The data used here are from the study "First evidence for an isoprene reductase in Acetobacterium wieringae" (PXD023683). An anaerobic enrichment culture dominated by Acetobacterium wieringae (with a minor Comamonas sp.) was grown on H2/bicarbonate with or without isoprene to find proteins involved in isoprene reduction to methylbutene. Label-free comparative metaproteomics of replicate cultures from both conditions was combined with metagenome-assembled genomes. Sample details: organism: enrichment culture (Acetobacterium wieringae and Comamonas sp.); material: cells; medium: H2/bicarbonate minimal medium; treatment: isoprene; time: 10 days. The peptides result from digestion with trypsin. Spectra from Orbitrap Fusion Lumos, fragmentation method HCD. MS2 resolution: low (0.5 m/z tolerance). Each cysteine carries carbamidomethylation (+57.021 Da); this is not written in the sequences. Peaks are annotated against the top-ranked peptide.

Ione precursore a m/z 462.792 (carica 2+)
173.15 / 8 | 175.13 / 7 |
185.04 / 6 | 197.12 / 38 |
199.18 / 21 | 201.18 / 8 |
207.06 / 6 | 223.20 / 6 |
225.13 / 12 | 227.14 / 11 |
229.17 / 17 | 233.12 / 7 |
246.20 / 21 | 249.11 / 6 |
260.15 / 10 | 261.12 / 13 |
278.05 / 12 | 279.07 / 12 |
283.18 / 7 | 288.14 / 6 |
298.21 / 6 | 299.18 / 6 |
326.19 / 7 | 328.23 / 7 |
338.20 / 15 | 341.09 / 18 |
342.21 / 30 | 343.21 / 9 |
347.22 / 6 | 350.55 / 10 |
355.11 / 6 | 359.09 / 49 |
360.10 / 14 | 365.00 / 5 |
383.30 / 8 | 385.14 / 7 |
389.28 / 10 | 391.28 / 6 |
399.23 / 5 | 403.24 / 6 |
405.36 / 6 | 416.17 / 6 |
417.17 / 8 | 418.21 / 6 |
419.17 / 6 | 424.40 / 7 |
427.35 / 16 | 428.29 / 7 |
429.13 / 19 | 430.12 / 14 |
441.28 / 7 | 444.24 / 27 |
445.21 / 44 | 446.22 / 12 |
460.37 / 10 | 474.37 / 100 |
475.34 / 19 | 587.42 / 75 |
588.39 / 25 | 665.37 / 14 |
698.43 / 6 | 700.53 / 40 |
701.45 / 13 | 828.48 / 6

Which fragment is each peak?
246.20: y2 +VK
474.37: y4 +DL
587.42: y5 +I
700.53: y6 +L
225.13: b2 +[Gln->pyro-Glu]-QI
338.20: b3 +L
229.17: y2-NH3
207.06: b2-H2O
197.12: a2
475.34: y4+i
588.39: y5+i
701.45: y6+i

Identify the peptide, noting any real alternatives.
{"[Gln->pyro-Glu]-QILIDLVK": 0.99}